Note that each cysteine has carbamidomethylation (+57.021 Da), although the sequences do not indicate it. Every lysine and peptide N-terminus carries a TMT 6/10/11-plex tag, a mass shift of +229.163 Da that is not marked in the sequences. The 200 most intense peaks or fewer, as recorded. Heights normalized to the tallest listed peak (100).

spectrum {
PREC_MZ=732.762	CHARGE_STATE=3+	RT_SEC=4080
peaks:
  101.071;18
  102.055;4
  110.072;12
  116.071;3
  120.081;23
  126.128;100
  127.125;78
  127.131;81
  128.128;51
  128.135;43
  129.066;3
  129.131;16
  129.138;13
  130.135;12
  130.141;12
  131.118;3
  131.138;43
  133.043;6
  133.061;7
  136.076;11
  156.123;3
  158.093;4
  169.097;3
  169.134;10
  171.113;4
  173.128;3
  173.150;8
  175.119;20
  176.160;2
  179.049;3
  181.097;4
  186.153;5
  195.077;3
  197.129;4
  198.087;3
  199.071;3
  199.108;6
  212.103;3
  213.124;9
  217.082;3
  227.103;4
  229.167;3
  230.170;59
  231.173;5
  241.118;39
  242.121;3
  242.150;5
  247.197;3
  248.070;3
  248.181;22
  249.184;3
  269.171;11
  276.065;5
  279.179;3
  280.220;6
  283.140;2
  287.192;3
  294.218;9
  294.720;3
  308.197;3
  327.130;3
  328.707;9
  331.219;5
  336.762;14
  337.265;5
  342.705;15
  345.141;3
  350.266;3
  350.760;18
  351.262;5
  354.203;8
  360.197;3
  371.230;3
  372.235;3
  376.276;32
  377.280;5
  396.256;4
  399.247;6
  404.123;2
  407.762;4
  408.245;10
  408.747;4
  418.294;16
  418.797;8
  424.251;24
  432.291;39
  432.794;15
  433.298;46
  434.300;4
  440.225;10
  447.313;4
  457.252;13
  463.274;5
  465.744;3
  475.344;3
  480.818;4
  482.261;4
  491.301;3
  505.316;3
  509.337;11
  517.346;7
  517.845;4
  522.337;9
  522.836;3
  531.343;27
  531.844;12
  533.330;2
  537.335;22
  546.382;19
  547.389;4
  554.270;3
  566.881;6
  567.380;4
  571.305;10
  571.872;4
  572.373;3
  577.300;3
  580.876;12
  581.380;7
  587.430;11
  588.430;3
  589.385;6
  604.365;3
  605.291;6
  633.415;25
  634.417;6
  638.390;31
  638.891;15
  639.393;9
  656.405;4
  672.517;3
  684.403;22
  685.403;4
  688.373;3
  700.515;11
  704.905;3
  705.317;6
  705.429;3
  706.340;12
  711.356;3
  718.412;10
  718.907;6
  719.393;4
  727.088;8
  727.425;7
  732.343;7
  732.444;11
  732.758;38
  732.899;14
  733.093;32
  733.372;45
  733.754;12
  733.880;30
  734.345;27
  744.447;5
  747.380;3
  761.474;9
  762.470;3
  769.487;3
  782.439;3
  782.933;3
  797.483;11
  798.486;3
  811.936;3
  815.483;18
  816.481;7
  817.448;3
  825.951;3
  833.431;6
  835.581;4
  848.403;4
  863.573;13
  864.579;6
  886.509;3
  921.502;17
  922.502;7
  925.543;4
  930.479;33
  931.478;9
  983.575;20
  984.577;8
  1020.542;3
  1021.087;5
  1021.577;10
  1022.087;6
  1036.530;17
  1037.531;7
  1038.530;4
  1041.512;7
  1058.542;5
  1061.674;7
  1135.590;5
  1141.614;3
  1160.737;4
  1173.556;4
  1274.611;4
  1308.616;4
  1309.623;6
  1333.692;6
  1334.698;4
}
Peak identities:
126.128 tag reporter
127.131 tag reporter
127.125 tag reporter
230.170 whole tag
128.128 tag reporter
433.298 y2
131.138 tag reporter
128.135 tag reporter
432.291 b3++
732.758 prec+++
376.276 y1
733.093 prec+++ isotope
638.390 b7++
531.343 b5++
633.415 y4
546.382 y3
350.760 b2++
101.071 imm Q
1036.530 y7
921.502 y6
129.131 tag reporter
432.794 b3++ isotope
638.891 b7++ isotope
863.573 b3
129.138 tag reporter
580.876 b6++
130.135 tag reporter
531.844 b5++ isotope
130.141 tag reporter
587.430 b1
136.076 imm Y
700.515 b2
718.412 b8++
761.474 y5
294.218 b1++
522.337 b5-H2O++
639.393 b7++ 2nd isotope
727.088 prec-NH3+++
1037.531 y7 isotope
581.380 b6++ isotope
727.425 prec-NH3+++ isotope
922.502 y6 isotope
1061.674 b5
634.417 y4 isotope
1333.692 y10
718.907 b8++ isotope
864.579 b3 isotope
133.043 imm C(cam)
744.447 y5-NH3
231.173 whole tag isotope
351.262 b2++ isotope
1135.590 y8
377.280 y1 isotope
434.300 y2 isotope
547.389 y3 isotope
1160.737 b6
1038.530 y7 2nd isotope
1334.698 y10 isotope
835.581 a3
480.818 b4++
571.872 b6-H2O++
372.235 y5-H2O++
588.430 b1 isotope
825.951 b10++
672.517 a2
522.836 b5-H2O++ isotope
782.439 b9++
294.720 b1++ isotope
572.373 b6-H2O++ isotope
404.123 internal N(+0.98)CQ
Putative IDs:
  KIYPTVN(+0.98)CQSLGK 0.99
PTMs: deamidation on N7 | Elemental formula: C90[13C]12H169N20[15N]3O27S | Matched intensity: 55% | Order taken from the database: none

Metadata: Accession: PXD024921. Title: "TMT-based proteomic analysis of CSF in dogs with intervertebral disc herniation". Organism of origin: Canis lupus familiaris. The study profiles cerebrospinal fluid proteins in dogs with intervertebral disc herniation and in healthy control dogs, to find disease-related proteins and pathways. Nine affected and six healthy dogs were labelled with TMT 10-plex across two multiplexed experiments, each including a pooled internal standard. Metabolomics was done separately. Recorded for this sample: material: cerebrospinal fluid; multiplexed groups: intervertebral disc herniation and healthy control, with pooled internal standard. Proteins were digested with trypsin. Analysis was carried out on Q Exactive Plus.